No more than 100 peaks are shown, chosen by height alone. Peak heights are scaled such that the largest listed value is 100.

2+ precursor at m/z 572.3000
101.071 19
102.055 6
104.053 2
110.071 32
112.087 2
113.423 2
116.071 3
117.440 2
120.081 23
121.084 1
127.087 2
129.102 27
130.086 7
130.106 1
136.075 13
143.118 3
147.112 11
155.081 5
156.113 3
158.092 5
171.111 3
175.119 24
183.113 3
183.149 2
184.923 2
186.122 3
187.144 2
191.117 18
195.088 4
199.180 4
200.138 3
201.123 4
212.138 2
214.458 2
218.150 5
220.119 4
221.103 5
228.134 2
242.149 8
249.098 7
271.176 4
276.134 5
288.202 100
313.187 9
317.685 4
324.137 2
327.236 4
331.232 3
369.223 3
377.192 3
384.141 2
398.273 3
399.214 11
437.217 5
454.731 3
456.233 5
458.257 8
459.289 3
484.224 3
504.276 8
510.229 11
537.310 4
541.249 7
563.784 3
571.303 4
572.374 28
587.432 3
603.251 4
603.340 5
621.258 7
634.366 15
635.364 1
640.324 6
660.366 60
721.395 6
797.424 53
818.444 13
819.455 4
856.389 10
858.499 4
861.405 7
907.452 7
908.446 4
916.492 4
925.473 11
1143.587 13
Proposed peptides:
1. AFQHGVTDLR, 99%
PTMs: none; Elemental formula: C50H78N16O15; Calculated monoisotopic mass: 1142.5833 Da; Explained intensity: 58%; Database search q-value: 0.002; Protein: Myosin-binding protein C, cardiac-type (Mybpc3, Q3UIK0); Position in protein: 341-350; Order not shown by the fragments: A1-F2, T7-D8
Peak annotations:
y1	175.12
y2	288.20
y4	504.28
y5	603.34
y6	660.37
y7	797.42
y7(2+)	399.21
y8	925.47
b4	484.22
b5	541.25
b6	640.32
b8	856.39
y1-17	158.09
y2-17	271.18
y8-17(2+)	454.73
a2	191.12
a4	456.23
parent-17(2+)	563.78
parent	1143.59
internal-VT-18	183.11
internal-HG	195.09
internal-VT	201.12
internal-FQ	276.13
immonium Q	101.07
immonium H	110.07
immonium R-17	112.09
immonium F	120.08
immonium F isotope	121.08

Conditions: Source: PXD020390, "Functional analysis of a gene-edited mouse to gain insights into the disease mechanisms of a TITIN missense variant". The material is from Mus musculus. The study characterises a CRISPR-edited mouse carrying the titin A178D missense variant, which is linked to non-compaction and dilated cardiomyopathy, to find the disease mechanism. Unsupervised proteomics compared hearts from wild-type and homozygous A178D littermates, with the myofilament and cytoplasmic protein fractions analysed separately. Heart proteins fractionated into myofilament and cytoplasmic fractions; digestion on S-Trap 96-well plates following the manufacturer's protocol; LC-MS/MS on a Q Exactive. Sample details: material: heart. Proteins were subjected to digestion with trypsin. The measurements were made on Q Exactive.